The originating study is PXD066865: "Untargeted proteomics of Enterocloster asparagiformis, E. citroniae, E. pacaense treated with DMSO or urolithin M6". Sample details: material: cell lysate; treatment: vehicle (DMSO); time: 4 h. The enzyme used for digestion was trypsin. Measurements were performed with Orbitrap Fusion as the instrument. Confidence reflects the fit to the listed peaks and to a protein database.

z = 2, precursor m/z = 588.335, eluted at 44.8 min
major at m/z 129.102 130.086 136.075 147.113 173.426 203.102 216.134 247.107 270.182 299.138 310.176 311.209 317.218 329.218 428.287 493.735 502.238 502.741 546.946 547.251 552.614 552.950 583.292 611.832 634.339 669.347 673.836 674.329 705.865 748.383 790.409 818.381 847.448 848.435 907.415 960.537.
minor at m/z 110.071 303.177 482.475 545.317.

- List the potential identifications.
  1. SKLVNTTDGLK [99%]

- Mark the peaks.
  129.10 -> y1-18 | 130.09 -> y1-17 | 147.11 -> y1 | 216.13 -> b2 | 311.21 -> b3-18 | 317.22 -> y3 | 329.22 -> b3 | 428.29 -> b4 | 634.34 -> y6 | 748.38 -> y7 | 847.45 -> y8 | 960.54 -> y9

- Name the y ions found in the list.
  y1, y3, y6, y7, y8 and y9.

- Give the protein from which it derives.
  NAD(P)-binding protein (GPL26_25795, A0AA41FK24, Enterocloster citroniae), residues 341 to 351; it is shared, with other genes numbering 2.

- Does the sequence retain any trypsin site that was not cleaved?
  Yes, 1; the enzyme did not cut after K2.

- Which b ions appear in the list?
  b2, b3 and b4.